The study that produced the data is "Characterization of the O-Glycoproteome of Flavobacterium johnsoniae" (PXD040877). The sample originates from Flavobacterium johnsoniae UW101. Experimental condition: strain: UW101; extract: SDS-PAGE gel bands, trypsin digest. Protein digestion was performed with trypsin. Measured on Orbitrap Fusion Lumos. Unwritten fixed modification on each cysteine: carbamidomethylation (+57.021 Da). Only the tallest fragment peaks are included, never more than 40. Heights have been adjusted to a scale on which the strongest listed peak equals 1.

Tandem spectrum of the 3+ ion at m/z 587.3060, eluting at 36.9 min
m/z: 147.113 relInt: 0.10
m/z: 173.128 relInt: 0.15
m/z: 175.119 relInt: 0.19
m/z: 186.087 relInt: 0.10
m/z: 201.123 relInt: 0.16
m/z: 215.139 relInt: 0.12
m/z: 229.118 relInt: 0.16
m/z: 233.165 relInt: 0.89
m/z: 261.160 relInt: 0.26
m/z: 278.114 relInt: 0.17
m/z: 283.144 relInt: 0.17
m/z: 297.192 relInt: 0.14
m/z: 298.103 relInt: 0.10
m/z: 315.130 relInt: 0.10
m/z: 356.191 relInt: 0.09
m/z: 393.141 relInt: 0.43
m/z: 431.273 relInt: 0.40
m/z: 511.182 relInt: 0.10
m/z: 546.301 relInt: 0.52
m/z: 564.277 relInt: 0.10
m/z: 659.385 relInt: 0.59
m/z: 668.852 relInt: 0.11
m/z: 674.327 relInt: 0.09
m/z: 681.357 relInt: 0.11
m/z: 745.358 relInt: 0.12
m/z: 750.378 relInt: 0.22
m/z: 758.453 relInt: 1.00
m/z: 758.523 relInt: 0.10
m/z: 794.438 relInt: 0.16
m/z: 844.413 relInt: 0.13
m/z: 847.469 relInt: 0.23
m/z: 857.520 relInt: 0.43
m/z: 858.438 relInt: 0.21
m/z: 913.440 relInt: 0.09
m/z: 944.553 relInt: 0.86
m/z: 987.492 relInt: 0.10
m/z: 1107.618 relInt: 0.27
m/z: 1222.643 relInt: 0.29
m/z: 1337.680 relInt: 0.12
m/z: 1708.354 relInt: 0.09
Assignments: 175.119 = y1 +R; 431.273 = y4 +AGK; 546.301 = y5 +D; 659.385 = y6 +L; 758.453 = y7 +V; 857.520 = y8 +V; 944.553 = y9 +S; 1107.618 = y10 +Y; 1222.643 = y11 +D; 668.852 = y12^2 +N; 750.378 = y13^2 +Y; 261.160 = b2 +LF; 233.165 = a2; 201.123 = internal-LD-CO; 229.118 = internal-LD; 278.114 = internal-YN; 393.141 = internal-YND
Matches: {"LFYNDYSVVLDAGKR": "high, 99%"}
Mods: none | Chemical formula: C81H122N20O24 | Theoretical neutral mass: 1758.8941 Da | Precursor error: +1.2 ppm | Share of listed intensity explained: 71% | Bonds covered: 11 of 14 | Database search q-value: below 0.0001 | From protein: Beta-xylanase (Fjoh_2079, A5FI54) | Position in protein: 209-223 | Species: Flavobacterium johnsoniae | Neutral mass: 1758.896 Da | Order taken from the database: L1-F2, A12-K14